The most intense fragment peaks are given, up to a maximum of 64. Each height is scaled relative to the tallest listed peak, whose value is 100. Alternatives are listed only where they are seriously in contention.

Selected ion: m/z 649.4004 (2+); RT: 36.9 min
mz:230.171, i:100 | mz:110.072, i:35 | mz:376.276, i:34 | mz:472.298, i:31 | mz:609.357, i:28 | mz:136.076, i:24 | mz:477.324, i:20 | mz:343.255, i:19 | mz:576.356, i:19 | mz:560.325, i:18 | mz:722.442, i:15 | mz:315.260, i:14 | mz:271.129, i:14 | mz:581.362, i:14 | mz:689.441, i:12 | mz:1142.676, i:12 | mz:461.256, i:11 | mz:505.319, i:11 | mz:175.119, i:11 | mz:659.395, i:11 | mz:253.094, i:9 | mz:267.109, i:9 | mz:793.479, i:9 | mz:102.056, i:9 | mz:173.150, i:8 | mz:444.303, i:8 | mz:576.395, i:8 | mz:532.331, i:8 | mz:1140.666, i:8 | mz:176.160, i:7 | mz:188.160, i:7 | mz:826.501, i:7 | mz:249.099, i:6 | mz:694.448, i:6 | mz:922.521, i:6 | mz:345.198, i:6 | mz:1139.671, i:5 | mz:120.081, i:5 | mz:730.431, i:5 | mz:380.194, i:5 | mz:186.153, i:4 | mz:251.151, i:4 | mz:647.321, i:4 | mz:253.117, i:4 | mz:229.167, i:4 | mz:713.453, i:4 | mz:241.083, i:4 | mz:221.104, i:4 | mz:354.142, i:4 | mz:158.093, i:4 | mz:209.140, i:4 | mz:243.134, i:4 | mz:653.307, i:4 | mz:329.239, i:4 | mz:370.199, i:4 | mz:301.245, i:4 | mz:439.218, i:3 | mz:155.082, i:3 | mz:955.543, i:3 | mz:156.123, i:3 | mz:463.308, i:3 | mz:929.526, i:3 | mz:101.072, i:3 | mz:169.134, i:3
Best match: [TMT6plex]-LEHLAEK[TMT6plex] (0.80)
Observed mass: 1296.786 Da
Fragment annotation: {"376.28": "y1+", "505.32": "y2+", "576.36": "y3+", "689.44": "y4+", "826.50": "y5+", "955.54": "y6+", "343.26": "b1+", "472.30": "b2+", "609.36": "b3+", "722.44": "b4+", "793.48": "b5+", "922.52": "b6+", "315.26": "a1+", "444.30": "a2+", "581.36": "a3+", "694.45": "a4+", "380.19": "int. EHL", "102.06": "immonium E", "110.07": "immonium H", "230.17": "tag ion"}

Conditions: Taxonomy: Mus musculus. Conditions of this sample: material: skeletal muscle. The proteins were cleaved with trypsin. Spectra from Q Exactive HF.